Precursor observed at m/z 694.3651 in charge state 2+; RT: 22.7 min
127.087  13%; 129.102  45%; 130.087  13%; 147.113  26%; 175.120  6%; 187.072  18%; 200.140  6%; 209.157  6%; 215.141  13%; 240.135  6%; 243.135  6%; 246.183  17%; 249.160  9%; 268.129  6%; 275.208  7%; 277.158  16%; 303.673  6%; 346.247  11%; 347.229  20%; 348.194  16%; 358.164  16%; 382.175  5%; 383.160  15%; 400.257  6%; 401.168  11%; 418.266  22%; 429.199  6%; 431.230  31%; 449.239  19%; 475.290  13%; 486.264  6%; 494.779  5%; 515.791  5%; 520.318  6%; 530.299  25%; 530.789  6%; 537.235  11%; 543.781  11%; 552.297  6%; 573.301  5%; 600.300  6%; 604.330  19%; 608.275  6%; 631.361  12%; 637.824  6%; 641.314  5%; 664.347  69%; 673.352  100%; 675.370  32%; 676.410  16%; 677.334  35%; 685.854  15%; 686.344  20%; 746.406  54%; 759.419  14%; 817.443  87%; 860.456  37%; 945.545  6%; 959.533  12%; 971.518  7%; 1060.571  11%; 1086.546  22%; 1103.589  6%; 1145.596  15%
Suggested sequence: LEDAVTQAKQER - confident, 99%
Calculated monoisotopic mass: 1386.7103 Da; Error: +3.8 ppm; Bonds covered: 8 of 11
Peak assignments: 175.12: y1+, 215.14: a2+, 243.14: b2+, 358.16: b3+, 429.20: b4+, 515.79: y9++, 573.30: y10++, 631.36: y5+, 637.82: y11++, 685.85: p-NH3++, 759.42: y6+, 860.46: y7+, 959.53: y8+, 1145.60: y10+

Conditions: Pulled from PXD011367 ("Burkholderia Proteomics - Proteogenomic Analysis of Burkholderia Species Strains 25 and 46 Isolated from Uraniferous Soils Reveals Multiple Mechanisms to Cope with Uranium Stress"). Species: Burkholderia sp. H5.7(2011). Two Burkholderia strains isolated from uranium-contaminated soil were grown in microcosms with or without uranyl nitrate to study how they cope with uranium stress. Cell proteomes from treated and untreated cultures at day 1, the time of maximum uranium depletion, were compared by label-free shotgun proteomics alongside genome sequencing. Experimental condition: strain: SRS-46; genome: SAMN08567954; material: cells; treatment: untreated (no uranium); dose: 0 µM uranium; time: 1 day; medium: 4 M medium with 0.04% yeast extract. For digestion, trypsin was used. Recorded on Q Exactive.